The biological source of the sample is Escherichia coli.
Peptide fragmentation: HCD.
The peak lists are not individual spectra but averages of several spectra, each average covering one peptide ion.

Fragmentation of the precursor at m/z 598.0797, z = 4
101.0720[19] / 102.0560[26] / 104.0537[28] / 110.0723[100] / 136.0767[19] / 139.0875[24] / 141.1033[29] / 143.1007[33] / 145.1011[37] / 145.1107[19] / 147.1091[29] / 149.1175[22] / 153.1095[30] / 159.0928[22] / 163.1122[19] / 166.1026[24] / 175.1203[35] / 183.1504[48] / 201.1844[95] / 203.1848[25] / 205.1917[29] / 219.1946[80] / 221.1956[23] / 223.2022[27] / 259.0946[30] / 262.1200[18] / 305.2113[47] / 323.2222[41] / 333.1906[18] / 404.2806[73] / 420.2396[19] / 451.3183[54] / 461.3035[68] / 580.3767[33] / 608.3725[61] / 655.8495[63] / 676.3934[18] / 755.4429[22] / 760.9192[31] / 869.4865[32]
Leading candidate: (+304.21)-VGFFNPIASEK(+304.21)EEGTR 99%
Calculated monoisotopic mass: 2388.2899 Da
Share of listed intensity explained: 35%
Source protein: Small ribosomal subunit protein bS16 (rpsP, P0A7T3)
Location: 36-51
Organism: Escherichia coli
Stretches of unproven order: P6-I7, A8-E13, G14-T15
What each peak is: imm. E (102.0560), y1 (175.1203), whole tag (305.2113), y3 (333.1906), b1 (404.2806), b2 (461.3035), a3 (580.3767), b3 (608.3725), y9^2 (655.8495), b4 (755.4429), y11^2 (760.9192), b5 (869.4865)